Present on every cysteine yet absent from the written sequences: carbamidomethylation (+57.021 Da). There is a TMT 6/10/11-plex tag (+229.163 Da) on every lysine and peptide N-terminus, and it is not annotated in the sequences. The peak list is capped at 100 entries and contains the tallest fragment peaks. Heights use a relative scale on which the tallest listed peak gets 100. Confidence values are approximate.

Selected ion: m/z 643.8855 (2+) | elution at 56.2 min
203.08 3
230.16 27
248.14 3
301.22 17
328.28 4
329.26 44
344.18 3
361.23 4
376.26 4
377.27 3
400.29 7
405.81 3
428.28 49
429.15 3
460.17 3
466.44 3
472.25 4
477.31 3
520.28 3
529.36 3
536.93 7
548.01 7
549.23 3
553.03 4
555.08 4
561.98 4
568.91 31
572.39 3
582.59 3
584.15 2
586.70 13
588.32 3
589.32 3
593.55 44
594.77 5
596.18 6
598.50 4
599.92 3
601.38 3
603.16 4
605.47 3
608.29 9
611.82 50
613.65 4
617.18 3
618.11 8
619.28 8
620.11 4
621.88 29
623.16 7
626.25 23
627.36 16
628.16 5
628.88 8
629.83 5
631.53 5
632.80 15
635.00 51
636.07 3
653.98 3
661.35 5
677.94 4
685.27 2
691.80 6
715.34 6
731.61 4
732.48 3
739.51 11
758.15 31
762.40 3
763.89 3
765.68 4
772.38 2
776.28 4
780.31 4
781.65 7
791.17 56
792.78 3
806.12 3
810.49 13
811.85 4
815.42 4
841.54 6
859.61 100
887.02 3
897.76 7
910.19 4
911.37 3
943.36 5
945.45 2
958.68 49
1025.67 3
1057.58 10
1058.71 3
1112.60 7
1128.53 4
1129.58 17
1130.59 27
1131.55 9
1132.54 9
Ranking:
#1 VVPTLASQSR - high
Formula: C53[13C]4H100N15[15N]O17; Matched intensity: 38%; Source protein: IgGFc-binding protein (FCGBP, Q9Y6R7); Taxon: Homo sapiens; Measured neutral mass: 1285.756 Da; Specificity: one end was not made by the enzyme; Order not shown by the fragments: S7-Q8
Fragment ions: [(477.31, "y4"), (661.35, "y6"), (762.40, "y7"), (859.61, "y8"), (958.68, "y9"), (329.26, "b1"), (428.28, "b2"), (626.25, "b4"), (739.51, "b5"), (810.49, "b6"), (1025.67, "b8"), (1112.60, "b9"), (841.54, "y8-H2O"), (608.29, "b4-H2O"), (301.22, "a1"), (400.29, "a2"), (598.50, "a4"), (635.00, "precursor-H2O++"), (429.15, "b2 isotope")]

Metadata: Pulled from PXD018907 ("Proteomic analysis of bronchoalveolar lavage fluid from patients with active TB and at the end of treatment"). Organism of origin: Homo sapiens. Conditions of this sample: material: bronchoalveolar lavage fluid supernatant; mixed groups: active TB pretreatment and end of treatment in one TMT set; extract: albumin and IgG depleted, C18 StageTip fractionated peptides; fraction: fraction 6. Digest: trypsin. Instrument: Orbitrap Fusion Lumos (fragmentation by CID). Fragment masses are of low resolution, good to about 0.5 m/z.